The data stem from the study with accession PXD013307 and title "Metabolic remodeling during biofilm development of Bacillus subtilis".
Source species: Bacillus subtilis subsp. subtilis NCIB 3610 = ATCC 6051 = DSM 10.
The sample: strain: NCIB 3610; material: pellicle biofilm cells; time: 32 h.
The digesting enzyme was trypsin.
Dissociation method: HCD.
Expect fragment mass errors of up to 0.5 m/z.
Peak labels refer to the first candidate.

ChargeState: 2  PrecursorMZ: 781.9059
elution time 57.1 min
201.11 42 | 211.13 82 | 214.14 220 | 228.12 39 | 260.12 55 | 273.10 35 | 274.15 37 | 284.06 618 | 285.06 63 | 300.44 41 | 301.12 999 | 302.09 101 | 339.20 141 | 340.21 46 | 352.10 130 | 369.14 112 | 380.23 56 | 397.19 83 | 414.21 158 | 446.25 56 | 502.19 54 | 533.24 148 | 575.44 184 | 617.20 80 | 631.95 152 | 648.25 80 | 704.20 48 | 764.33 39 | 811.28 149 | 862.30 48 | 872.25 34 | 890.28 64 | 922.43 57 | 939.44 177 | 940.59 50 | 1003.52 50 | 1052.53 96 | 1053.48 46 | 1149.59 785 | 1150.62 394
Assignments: 260.12 (y2 +IK) | 446.25 (y3 +W) | 533.24 (y4 +S) | 648.25 (y5 +D) | 811.28 (y6 +Y) | 939.44 (y7 +Q) | 1052.53 (y8 +I) | 1149.59 (y9 +P) | 575.44 (y9²⁺) | 631.95 (y10²⁺ +L) | 301.12 (b2 +WN) | 414.21 (b3 +L) | 922.43 (y7-NH3) | 284.06 (b2-NH3) | 397.19 (b3-NH3) | 273.10 (a2) | 940.59 (y7+i) | 1053.48 (y8+i) | 1150.62 (y9+i)
Likeliest peptide: WNLPIQYDSWIK 0.99
PTMs: none
Molecular formula: C76H107N17O19
Calculated mass: 1561.7929 Da
Error: +2.8 ppm
Explained intensity: 74%
Cleavages seen: 9 of 11
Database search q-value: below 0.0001
Protein match: Uncharacterized methyltransferase YcgJ (ycgJ, O31474)
Protein positions: 190-201
Organism: Bacillus subtilis
Precursor neutral mass: 1561.797 Da